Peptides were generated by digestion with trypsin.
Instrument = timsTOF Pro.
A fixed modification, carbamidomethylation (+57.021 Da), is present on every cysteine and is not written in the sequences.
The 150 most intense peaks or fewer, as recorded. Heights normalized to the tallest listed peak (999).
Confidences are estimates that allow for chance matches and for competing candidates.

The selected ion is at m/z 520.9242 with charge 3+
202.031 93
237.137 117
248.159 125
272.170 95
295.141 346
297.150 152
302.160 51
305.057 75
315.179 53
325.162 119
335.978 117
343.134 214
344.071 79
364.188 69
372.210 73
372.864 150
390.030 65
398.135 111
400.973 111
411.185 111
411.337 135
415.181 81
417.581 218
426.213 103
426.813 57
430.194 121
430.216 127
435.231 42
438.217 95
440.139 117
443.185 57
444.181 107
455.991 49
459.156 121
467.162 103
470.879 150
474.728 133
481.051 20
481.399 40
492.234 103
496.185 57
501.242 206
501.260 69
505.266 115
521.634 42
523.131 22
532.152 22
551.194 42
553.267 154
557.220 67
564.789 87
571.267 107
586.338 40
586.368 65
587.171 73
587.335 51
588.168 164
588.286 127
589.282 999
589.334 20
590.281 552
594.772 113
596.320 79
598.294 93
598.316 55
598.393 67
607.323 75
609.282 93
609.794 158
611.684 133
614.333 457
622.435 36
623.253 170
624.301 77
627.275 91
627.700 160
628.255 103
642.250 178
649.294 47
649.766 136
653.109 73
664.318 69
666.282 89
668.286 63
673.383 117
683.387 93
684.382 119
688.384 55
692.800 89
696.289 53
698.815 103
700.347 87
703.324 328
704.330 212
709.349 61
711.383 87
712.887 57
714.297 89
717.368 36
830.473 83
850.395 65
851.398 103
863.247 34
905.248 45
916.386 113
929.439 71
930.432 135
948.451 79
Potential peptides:
1) GKWEIPFNPEDTK (very high)
Modifications: none
Elemental formula: C72H105N17O22
Calculated monoisotopic mass: 1559.7620 Da
Mass error: -7.2 ppm
Cleavages seen: 8 of 12
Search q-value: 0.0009
Order not fixed by the main ion series: G1-W3, E10-D11, T12-K13
Fragment matches:
248.159  y2
295.141  y5(2+)
372.210  b3
492.234  y4
501.242  b4
571.267  y5-18
586.338  a5
589.282  y5
590.281  y5 iso1
596.320  b5-18
614.333  b5
683.387  a6
703.324  y6
704.330  y6 iso1
711.383  b6
850.395  y7
929.439  y8-18
930.432  y8-17